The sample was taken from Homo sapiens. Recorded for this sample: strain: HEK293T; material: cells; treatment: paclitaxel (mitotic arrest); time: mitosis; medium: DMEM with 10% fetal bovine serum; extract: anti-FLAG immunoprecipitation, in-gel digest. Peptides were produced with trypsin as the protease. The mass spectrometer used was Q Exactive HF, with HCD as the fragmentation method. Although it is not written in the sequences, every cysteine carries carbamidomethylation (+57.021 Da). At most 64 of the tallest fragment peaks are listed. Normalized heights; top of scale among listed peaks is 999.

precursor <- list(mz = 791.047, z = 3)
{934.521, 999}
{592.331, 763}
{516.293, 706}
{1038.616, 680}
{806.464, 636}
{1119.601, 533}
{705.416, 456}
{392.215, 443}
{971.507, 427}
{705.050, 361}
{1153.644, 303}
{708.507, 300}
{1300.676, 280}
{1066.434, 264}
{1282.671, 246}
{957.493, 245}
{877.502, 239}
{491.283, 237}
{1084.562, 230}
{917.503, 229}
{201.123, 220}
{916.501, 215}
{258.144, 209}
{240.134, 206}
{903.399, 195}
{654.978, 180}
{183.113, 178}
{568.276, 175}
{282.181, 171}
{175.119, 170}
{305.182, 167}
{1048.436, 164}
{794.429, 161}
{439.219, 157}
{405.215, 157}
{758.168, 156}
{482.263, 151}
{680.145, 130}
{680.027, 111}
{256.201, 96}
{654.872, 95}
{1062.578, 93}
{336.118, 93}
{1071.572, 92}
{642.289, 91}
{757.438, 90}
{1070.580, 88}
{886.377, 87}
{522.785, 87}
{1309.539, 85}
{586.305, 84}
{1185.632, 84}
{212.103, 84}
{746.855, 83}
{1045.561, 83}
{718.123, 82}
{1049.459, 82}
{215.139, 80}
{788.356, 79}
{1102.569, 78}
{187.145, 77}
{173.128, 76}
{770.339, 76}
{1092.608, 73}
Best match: YKESSAM(ox)CQSLLYELLYEK (good, 90%)
Mods: oxidation on M7
Chemical formula: C105H163N23O35S2
Matched intensity: 12%
Bonds covered: 5 of 18
Protein match: OTU domain-containing protein 4 (OTUD4, Q01804)
Position in protein: 157-175
Measured neutral mass: 2370.119 Da
Residues whose order the peaks leave open: Y1-S10, E14-L16, Y17-K19
Marked peaks:
* 439.22 = y3 +YEK
* 794.43 = y6 +ELL
* 957.49 = y7 +Y
* 1070.58 = y8 +L
* 592.33 = y9^2+ +L
* 258.14 = y2-H2O